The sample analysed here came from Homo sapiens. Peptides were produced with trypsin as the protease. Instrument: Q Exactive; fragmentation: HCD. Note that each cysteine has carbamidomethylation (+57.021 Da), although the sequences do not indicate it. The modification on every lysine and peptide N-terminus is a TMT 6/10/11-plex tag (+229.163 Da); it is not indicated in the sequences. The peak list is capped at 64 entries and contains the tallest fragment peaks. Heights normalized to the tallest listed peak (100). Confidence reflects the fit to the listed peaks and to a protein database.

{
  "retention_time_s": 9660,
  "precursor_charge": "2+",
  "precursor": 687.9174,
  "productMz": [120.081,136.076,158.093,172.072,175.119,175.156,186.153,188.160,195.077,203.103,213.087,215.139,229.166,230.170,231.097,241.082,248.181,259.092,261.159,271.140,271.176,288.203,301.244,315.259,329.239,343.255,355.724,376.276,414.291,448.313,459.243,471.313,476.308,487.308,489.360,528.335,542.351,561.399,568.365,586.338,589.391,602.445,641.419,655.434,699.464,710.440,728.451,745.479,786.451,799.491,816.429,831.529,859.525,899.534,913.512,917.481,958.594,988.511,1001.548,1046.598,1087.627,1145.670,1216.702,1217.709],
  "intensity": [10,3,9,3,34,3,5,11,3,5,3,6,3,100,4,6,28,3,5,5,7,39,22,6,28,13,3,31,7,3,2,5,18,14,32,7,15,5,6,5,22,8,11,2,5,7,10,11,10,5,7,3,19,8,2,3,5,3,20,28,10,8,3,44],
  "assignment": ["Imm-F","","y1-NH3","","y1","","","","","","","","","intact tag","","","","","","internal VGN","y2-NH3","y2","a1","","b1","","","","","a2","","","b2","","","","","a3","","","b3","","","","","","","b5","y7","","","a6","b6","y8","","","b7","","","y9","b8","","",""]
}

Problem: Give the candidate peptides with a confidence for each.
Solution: VFLVGNVEIR - 99%

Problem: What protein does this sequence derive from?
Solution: Cartilage intermediate layer protein 2 (CILP2, Q8IUL8), residues 713 to 722.